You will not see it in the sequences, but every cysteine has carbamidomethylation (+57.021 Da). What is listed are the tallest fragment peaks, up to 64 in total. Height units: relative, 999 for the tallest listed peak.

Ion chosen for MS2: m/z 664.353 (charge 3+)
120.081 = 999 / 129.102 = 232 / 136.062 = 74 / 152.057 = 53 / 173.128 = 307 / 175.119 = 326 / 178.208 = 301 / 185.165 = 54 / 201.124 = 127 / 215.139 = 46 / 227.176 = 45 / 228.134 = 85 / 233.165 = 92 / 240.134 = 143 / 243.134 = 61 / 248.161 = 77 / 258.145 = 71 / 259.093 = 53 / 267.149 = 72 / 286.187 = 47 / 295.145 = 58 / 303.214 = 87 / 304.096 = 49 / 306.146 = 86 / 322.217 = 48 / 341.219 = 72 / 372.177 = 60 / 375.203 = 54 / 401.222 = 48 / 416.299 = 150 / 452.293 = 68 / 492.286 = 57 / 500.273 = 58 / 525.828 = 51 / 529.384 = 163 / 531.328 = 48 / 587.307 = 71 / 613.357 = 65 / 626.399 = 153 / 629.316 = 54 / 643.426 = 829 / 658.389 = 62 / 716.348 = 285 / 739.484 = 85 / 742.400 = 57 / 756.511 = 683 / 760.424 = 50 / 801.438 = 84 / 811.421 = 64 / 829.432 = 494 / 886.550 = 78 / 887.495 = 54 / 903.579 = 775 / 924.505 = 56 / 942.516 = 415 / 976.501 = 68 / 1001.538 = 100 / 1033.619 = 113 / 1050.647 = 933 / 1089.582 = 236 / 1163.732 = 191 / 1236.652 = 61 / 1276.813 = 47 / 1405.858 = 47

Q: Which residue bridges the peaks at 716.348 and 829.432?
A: The peaks are 113.084 apart, matching leucine or isoleucine (L/I) with residue mass 113.084.

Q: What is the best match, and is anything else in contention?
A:
- [Acetyl]-ISKSEEIYGY[Phospho]IGIIKR [good]

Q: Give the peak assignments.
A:
- 829.432: b7
- 942.516: y7
- 175.119: y1
- 716.348: b6
- 529.384: y4
- 416.299: y3
- 303.214: y2
- 801.438: a7
- 587.307: b5
- 811.421: b7-H2O
- 243.134: b2
- 372.177: internal EEI
- 500.273: y8 2+
- 286.187: y2-NH3
- 215.139: a2

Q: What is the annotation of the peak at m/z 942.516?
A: You are looking at y7 at m/z 942.516, which corresponds to the last 7 residues (YIGIIKR), charge 1+.

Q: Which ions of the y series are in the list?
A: y1, y2, y3, y4, y7 and y8.

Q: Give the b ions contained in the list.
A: b2, b5, b6 and b7.